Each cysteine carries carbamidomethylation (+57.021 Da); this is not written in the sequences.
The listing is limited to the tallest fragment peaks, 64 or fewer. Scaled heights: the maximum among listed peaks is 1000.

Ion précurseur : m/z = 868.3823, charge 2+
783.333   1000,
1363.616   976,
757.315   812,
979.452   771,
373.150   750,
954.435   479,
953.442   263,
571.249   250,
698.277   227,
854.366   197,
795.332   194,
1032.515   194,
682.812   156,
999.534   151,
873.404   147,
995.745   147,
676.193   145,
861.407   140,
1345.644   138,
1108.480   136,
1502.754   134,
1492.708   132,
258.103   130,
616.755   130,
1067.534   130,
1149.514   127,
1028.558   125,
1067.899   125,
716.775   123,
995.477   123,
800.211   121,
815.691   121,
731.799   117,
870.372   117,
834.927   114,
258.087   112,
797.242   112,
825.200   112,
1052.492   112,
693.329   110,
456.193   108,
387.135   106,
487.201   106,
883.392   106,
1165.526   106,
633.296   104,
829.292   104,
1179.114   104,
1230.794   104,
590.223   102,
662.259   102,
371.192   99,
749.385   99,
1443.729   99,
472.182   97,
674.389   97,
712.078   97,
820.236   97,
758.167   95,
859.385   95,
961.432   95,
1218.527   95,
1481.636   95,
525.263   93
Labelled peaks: y3 373.150; y5 571.249; y7 783.333; y9 979.452; y10 1108.480; b4 371.192; b7 757.315; b8 854.366; b9 953.442; b11 1165.526; b13 1363.616; y2-H2O 258.087; y4-H2O 456.193; y9-H2O 961.432; prec-H2O++ 859.385; int. PCE 387.135; int. VDPC 472.182
Possible peptides:
1) GVVDPCEPVPDPTPCP (confidence 0.90)
Chemical formula: C74H114N18O26S2
Share of listed intensity explained: 49%
Source protein: Natterin-3-like (LOC116054306, A0A8C9Z4G4)
Residues: 367-382
Neutral mass: 1734.750 Da

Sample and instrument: The digesting enzyme was trypsin. Data were collected on timsTOF Pro.